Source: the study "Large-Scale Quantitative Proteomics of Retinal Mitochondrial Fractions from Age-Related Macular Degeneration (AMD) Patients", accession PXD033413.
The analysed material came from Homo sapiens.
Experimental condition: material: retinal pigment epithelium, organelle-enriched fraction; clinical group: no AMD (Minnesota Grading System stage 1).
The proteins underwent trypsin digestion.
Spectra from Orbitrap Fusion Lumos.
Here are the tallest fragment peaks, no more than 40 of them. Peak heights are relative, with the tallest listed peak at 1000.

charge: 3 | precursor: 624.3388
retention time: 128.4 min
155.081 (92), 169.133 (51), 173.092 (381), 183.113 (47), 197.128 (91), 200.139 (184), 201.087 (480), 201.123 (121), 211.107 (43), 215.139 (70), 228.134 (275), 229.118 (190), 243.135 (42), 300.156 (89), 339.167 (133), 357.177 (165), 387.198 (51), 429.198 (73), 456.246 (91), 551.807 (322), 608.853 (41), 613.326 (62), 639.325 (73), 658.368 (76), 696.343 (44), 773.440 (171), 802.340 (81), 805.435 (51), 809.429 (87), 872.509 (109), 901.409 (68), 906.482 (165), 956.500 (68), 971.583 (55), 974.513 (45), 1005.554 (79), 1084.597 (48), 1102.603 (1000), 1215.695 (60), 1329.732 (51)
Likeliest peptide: AEVEINIPVTFH[Carbamidomethyl]GLFK
Probability: 65%
Alternatives: none
Ion assignments: {"internal PV-CO": 169.133, "a2": 173.092, "internal VT-H2O": 183.113, "internal PV": 197.128, "internal IN-CO": 200.139, "b2": 201.087, "internal VT": 201.123, "internal EV-H2O": 211.107, "internal EI-CO": 215.139, "internal IN": 228.134, "internal EV": 229.118, "internal EI": 243.135, "b3": 300.156, "internal EIN-H2O": 339.167, "internal EIN": 357.177, "b4": 429.198, "internal VEIN": 456.246, "y9++": 551.807, "internal PVTFH[Carbamidomethyl]": 639.325, "y5": 658.368, "internal PVTFH[Carbamidomethyl]G": 696.343, "y6": 805.435, "y7": 906.482, "y8": 1005.554, "y9-H2O": 1084.597, "y9": 1102.603, "y10": 1215.695, "y11": 1329.732}